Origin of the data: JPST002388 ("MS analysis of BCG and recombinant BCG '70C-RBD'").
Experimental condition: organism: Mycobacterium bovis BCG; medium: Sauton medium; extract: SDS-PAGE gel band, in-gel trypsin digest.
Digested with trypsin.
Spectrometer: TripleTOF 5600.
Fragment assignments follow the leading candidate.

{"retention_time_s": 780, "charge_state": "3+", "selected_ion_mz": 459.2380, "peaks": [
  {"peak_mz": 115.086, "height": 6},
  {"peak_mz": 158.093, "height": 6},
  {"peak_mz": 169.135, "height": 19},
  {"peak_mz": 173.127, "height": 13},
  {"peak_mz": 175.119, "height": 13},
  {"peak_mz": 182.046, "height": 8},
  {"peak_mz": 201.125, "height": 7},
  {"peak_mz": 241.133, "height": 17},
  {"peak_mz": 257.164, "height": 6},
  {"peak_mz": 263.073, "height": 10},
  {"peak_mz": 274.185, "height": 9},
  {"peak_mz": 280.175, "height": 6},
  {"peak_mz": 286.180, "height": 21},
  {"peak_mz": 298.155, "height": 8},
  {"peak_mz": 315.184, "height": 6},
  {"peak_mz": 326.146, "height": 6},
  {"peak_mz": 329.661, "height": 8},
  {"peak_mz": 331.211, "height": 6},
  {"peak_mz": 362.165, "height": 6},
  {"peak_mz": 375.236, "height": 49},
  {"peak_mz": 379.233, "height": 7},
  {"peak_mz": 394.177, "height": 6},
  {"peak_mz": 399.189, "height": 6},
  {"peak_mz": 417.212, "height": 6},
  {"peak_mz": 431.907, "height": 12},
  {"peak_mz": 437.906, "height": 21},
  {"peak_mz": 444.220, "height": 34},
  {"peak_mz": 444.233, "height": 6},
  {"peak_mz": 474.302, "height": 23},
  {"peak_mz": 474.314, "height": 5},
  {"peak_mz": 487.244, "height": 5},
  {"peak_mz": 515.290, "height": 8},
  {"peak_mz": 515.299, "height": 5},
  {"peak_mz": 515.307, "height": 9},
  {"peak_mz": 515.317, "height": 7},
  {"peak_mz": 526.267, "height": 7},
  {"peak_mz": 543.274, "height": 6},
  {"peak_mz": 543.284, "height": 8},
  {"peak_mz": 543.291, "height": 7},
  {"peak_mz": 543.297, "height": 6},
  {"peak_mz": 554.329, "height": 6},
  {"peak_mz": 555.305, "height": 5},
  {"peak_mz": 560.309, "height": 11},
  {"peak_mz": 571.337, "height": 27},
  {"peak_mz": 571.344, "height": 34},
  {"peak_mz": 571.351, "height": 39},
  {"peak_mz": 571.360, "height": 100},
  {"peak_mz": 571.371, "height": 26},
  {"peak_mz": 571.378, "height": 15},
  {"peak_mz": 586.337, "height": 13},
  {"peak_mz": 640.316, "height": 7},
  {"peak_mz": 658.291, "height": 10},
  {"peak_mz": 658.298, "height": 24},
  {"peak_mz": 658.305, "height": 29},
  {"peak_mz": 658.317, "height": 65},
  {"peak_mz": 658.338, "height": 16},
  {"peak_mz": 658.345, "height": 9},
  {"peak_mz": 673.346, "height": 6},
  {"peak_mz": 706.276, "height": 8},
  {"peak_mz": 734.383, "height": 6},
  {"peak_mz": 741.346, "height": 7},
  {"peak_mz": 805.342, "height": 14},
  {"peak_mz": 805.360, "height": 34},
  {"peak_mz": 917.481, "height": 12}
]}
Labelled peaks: [(175.119, "y1"), (274.185, "y2"), (375.236, "y3"), (474.302, "y4"), (571.360, "y5"), (286.180, "y5(2+)"), (417.212, "y7(2+)"), (315.184, "b3"), (158.093, "b3(2+)"), (444.220, "b4"), (543.291, "b5"), (658.317, "b6"), (329.661, "b6(2+)"), (805.342, "b7"), (257.164, "y2-NH3"), (554.329, "y5-NH3"), (241.133, "b2-NH3"), (298.155, "b3-NH3"), (526.267, "b5-NH3"), (640.316, "b6-H2O"), (741.346, "b7-CH4SO"), (394.177, "b7-H2O(2+)"), (515.290, "a5"), (437.906, "prec-CH4SO(3+)"), (173.127, "int(VT-CO)"), (201.125, "int(VT)"), (263.073, "int(DM(ox))")]
Candidates, best first:
* TRGEVDM(ox)PVTVR (confidence 0.99)
Molecular formula: C56H98N18O20S | Intensity explained: 51% | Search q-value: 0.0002 | Stretches of unproven order: T1-G3